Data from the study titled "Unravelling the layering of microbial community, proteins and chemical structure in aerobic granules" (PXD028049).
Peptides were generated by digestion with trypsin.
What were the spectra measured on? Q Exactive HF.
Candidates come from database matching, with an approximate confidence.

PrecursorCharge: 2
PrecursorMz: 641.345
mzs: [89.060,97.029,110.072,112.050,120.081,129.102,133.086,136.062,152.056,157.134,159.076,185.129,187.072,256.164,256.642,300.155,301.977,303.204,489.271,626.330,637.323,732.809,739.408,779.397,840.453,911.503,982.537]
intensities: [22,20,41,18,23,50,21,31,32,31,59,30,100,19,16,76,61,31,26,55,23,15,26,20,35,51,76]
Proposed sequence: DALAATLHADVGK - 99%
Molecular formula: C55H92N16O19; Theoretical neutral mass: 1280.6725 Da; Bond coverage: 8 of 12
Identified fragments: 110.072 = Imm-H | 129.102 = y1-H2O | 157.134 = int AL-CO | 159.076 = a2 | 185.129 = int AL | 187.072 = b2 | 300.155 = b3 | 303.204 = y3 | 489.271 = y5 | 626.330 = y6 | 739.408 = y7 | 840.453 = y8 | 911.503 = y9 | 982.537 = y10